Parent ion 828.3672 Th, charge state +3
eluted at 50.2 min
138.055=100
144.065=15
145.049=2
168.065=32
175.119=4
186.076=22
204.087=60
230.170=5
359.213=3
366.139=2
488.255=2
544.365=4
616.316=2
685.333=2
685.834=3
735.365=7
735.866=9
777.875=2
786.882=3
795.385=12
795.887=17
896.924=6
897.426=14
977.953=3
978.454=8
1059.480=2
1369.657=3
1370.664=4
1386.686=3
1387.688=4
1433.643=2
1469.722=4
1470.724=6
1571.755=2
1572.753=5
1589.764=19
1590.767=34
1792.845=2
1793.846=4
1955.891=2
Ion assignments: 175.119 y(1)+; 359.213 b(1)+; 488.255 b(2)+; 616.316 b(3)+; 138.055 oxonium HexNAc fragment; 144.065 oxonium HexNAc fragment; 168.065 oxonium HexNAc-2H2O; 186.076 oxonium HexNAc-H2O; 204.087 oxonium HexNAc; 366.139 oxonium HexHexNAc; 795.385 Y1++; 896.924 Y2++; 977.953 Y3++; 1386.686 Y0+; 1589.764 Y1+; 1792.845 Y2+; 230.170 intact tag; 795.887 Y1++ isotope; 897.426 Y2++ isotope; 978.454 Y3++ isotope; 1387.688 Y0+ isotope; 1590.767 Y1+ isotope; 1793.846 Y2+ isotope
Proposed peptide: (+229.16)-EEQFN(+1095.40)STFR with an M+1 precursor
Probability: 90%
Other possibilities: none
Modified residues: a TMT 6/10/11-plex tag on the N-terminus and an N-glycan of composition HexNAc3Hex3 on N5 | Intensity explained: 86% | Backbone bonds with an ion: 4 of 8 | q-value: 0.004 | Source protein: Immunoglobulin heavy constant gamma 2 (IGHG2, P01859) | Protein's organism: Homo sapiens | Observed mass: 2482.080 Da (M+1 peak) | Order not shown by the fragments: F4-F8

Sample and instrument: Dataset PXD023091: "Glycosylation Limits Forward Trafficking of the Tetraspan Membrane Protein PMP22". Species of origin: Homo sapiens. Experimental condition: strain: HEK293; material: cell lysate; treatment: anti-myc co-immunoprecipitation (PMP22 bait); extract: anti-myc immunoprecipitate; method: TMT 6-plex, MudPIT LC-MS/MS. Peptides were produced with trypsin as the protease. Ion dissociation was performed by HCD.